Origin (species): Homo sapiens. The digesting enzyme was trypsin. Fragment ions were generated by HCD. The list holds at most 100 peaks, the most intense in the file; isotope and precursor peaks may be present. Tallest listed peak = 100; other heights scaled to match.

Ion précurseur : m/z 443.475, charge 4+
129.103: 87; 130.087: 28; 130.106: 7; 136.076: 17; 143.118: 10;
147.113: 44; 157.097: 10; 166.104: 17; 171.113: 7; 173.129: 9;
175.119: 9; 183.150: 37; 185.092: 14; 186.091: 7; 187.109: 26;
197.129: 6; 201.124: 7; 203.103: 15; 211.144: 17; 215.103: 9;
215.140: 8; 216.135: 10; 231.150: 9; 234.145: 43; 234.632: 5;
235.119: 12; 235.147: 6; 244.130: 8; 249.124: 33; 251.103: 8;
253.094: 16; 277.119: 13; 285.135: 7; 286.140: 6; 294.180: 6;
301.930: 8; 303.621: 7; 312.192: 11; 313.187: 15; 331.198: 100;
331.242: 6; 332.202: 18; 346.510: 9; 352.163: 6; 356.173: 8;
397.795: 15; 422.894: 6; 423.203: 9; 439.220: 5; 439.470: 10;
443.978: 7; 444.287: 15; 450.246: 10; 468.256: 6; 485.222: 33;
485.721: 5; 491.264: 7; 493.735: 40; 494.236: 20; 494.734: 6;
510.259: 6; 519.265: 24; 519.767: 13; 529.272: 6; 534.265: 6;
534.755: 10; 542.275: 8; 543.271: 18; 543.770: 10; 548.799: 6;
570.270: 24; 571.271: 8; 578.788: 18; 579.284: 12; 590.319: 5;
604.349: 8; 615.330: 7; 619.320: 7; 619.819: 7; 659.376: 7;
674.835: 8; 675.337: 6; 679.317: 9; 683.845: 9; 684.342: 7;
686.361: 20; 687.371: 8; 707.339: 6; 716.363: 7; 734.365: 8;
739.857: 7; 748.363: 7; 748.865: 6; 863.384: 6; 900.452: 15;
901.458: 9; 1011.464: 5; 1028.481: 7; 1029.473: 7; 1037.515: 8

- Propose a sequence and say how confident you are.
  KFEESIHDVAFHPSK - 99%

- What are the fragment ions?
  [(129.103, "y1-H2O"), (130.087, "y1-NH3"), (130.106, "y1-H2O isotope"), (143.118, "int(VA-CO)"), (147.113, "y1"), (157.097, "y3-H2O^2"), (166.104, "y3^2"), (171.113, "int(VA)"), (173.129, "int(SI-CO)"), (185.092, "int(PS)"), (187.109, "int(DV-CO)"), (201.124, "int(SI)"), (215.103, "int(DV)"), (216.135, "y2-H2O"), (234.145, "y2"), (234.632, "y4^2"), (235.119, "int(HP)"), (235.147, "y2 isotope"), (249.124, "int(FE-CO)"), (253.094, "int(HD)"), (277.119, "int(FE)"), (285.135, "int(FH)"), (286.140, "int(DVA)"), (313.187, "y3-H2O"), (331.198, "y3"), (332.202, "y3 isotope"), (346.510, "y9^3"), (352.163, "int(HDV)"), (356.173, "int(AFH)"), (423.203, "int(HDVA)"), (439.220, "precursor-NH3^4"), (439.470, "precursor-NH3^4 isotope"), (450.246, "y4-H2O"), (468.256, "y4"), (485.222, "b8-NH3^2"), (485.721, "b8-NH3^2 isotope"), (493.735, "b8^2"), (494.236, "b8^2 isotope"), (494.734, "b8^2 2nd isotope"), (510.259, "y9-H2O^2"), (519.265, "y9^2"), (519.767, "y9^2 isotope"), (534.265, "b4"), (534.755, "b9-NH3^2"), (543.271, "b9^2"), (543.770, "b9^2 isotope"), (570.270, "b10-NH3^2"), (578.788, "b10^2"), (615.330, "y5"), (619.320, "y11^2"), (619.819, "y11^2 isotope"), (674.835, "y12-H2O^2"), (675.337, "y12-H2O^2 isotope"), (683.845, "y12^2"), (684.342, "y12^2 isotope"), (686.361, "y6"), (716.363, "b6-H2O"), (734.365, "b6"), (739.857, "y13-NH3^2"), (748.363, "y13^2"), (748.865, "y13^2 isotope"), (900.452, "y8"), (901.458, "y8 isotope"), (1037.515, "y9")]